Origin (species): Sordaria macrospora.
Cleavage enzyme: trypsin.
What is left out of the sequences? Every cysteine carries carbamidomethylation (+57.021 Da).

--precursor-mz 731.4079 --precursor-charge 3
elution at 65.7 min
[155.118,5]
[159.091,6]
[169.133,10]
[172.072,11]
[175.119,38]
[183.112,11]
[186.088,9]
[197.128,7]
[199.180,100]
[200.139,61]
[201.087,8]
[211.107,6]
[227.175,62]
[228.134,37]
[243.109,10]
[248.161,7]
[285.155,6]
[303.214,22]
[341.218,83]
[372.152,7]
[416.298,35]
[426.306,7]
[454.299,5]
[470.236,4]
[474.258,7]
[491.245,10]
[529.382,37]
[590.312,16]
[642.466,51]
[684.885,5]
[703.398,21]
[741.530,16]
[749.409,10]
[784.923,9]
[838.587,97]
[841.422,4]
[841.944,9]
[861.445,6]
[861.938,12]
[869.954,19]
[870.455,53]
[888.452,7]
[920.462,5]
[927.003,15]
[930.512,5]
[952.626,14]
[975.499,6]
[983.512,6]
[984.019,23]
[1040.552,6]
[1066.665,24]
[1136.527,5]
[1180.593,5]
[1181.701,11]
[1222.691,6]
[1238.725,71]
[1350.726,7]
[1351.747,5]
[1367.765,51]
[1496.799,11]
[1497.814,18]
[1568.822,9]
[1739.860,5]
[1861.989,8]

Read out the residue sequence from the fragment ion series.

Given a precursor m/z of 731.4079 and a charge of 3+, the neutral mass equals 2191.202 Da.

With water plus a proton (19.018) as the starting point, the y ladder from the C-terminus reads:
y1 175.119: +156.101 = R
y2 303.214: +128.095 = K
y3 416.298: +113.084 = L/I
y4 529.382: +113.084 = L/I
y5 642.466: +113.084 = L/I
y6 741.530: +99.064 = V
y7 838.587: +97.057 = P
y8 952.626: +114.039 = N
y9 1066.665: +114.039 = N
y10 1181.701: +115.036 = D
y11 1238.725: +57.024 = G
y12 1367.765: +129.040 = E
y13 1496.799: +129.034 = E
What remains between the final y ion and the whole peptide (MH+)? 695.41 = a gap, left open

b series from the N-terminal end, starting value H+ (1.007):
b2 227.175: +226.168 = tentatively L/I + L/I
b3 341.218: +114.043 = N
b4 454.299: +113.081 = L/I

Joining the ladders at b 454.299 and y 1496.799: 242.12 = a mass that would fit E + L/I, or K + N, or N + Q

Reading, N- to C-terminus: <226.168>NL<242.12>EEGDNNPVLLLKR (unresolved stretches are given as masses). Read L as L or I.

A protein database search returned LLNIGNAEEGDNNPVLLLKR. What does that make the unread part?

Gap 226.168 -> LL (226.168)
Gap 242.12 -> GNA (242.102)
Its calculated mass is 2191.196 Da, and the precursor gives 2191.202.

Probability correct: 99%
Peak labels: 175.119 y1 +R, 303.214 y2 +K, 416.298 y3 +L, 529.382 y4 +L, 642.466 y5 +L, 741.530 y6 +V, 838.587 y7 +P, 952.626 y8 +N, 1066.665 y9 +N, 1181.701 y10 +D, 1238.725 y11 +G, 1367.765 y12 +E, 1496.799 y13 +E, 869.954 y16++ +GNA, 983.512 y18++ +NI, 227.175 b2 +LL, 341.218 b3 +N, 454.299 b4 +I, 200.139 y3-NH3++, 1350.726 y12-NH3, 861.445 y16-NH3++, 199.180 a2, 426.306 a4, 169.133 PV-CO internal, 172.072 GN internal, 186.088 NA internal, 197.128 PV internal, 201.087 AE internal, 228.134 LN internal, 243.109 GNA internal, 285.155 NIG internal, 372.152 GNAE internal, 1497.814 y13 isotope